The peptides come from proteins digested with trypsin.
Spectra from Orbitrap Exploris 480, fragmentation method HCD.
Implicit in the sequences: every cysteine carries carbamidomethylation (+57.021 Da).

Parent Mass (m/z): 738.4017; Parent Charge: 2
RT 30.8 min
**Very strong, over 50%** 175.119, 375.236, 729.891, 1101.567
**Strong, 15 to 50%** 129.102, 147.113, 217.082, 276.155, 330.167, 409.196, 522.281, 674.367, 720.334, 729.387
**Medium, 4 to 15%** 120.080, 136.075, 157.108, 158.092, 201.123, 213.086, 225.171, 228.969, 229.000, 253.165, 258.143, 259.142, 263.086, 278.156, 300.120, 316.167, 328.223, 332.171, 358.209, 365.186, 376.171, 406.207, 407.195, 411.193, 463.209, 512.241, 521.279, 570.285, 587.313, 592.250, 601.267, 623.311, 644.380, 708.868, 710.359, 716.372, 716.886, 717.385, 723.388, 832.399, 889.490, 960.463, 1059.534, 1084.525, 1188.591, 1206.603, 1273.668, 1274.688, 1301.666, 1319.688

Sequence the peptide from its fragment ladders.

For the precursor at m/z 738.4017 in charge state 2+, the neutral mass is 1474.789 Da.

y ladder as read from the C-terminus, with water plus a proton (19.018) as the base:
y1 175.119: +156.101 = R
y3 375.236: +200.117 = a gap that may be L/I + S, or T + V (this step gives no order)
y5 587.313: +212.077 = a gap that may be D + P (this step gives no order)
y? 832.399: +245.086 = a gap that may be M + N (this step gives no order)
y? 960.463: +128.064 = Q
y? 1059.534: +99.071 = V
y? 1206.603: +147.069 = F
y? 1319.688: +113.085 = L/I
MH+ exceeds the last y ion by 156.11, corresponding to R

b series, read from the N-terminus, starting from a proton (1.007):
b? 644.380: +643.373 = residues left unassigned
b? 889.490: +245.110 = residues left unassigned
b? 1101.567: +212.077 = a gap that may be D + P (this step gives no order)
b? 1188.591: +87.024 = S
b? 1301.666: +113.075 = L/I
Taking water and the last b ion from MH+ leaves 156.12 = R

Together the steps give RLFVQ[245.110][212.077]SLR, with each open stretch written as its mass. L is written for L/I.

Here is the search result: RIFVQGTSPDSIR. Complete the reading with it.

Gap 245.110 -> GTS (245.101)
Gap 212.077 -> PD (212.080)
Whole peptide: calculated 1474.789 Da, measured 1474.789.

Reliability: 0.99
Explained peaks: 175.119 (y(1)), 375.236 (y(3)), 587.313 (y(5)), 832.399 (y(8)), 960.463 (y(9)), 1059.534 (y(10)), 1206.603 (y(11)), 1319.688 (y(12)), 644.380 (b(5)), 889.490 (b(8)), 1101.567 (b(10)), 1188.591 (b(11)), 1301.666 (b(12)), 157.108 (y(1)-18), 158.092 (y(1)-17), 358.209 (y(3)-17), 570.285 (y(5)-17), 521.279 (y(10)-18^2), 253.165 (b(2)-17), 1084.525 (b(10)-17), 729.387 (prec-18^2), 729.891 (prec-17^2), 201.123 (int(SI)), 213.086 (int(PD)), 300.120 (int(SPD)), 120.080 (imm(F))